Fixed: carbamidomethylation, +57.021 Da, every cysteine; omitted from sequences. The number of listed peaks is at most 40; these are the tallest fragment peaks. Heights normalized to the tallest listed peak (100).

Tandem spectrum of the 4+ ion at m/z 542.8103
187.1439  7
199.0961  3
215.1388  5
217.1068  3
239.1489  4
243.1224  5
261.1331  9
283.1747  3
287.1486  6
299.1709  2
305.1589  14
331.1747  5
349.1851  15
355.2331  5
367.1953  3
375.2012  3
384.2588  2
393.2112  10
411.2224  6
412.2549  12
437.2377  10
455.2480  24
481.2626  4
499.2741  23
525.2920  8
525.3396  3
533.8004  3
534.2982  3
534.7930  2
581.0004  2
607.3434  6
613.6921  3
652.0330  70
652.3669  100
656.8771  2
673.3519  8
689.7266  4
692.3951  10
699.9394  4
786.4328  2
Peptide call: TLDVDLKAVVAPEAIESAAKK
ID confidence: 75%
Next best: something else (25%)
Peaks accounted for: y12 2+ (607.3434); y13 2+ (656.8771); y14 2+ (692.3951); y18 3+ (613.6921); y19 3+ (652.0330); y20 3+ (689.7266); b2 (215.1388); b4-H2O (411.2224); a2 (187.1439); y19 3+ iso1 (652.3669)

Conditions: The material is from Chlamydomonas reinhardtii. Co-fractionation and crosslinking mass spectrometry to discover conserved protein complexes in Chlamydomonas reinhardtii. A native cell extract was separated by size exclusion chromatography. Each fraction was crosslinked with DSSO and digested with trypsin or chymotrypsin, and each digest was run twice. Sample conditions: run type: fraction series; strain: UTEX 90; material: whole-cell native extract; treatment: DSSO crosslinking (0.5 mM, 1 hour); extract: size exclusion chromatography fraction of native extract; fraction: SEC fraction 6. Digestion enzyme: chymotrypsin. Fragmentation: CID; instrument: Orbitrap Fusion Lumos.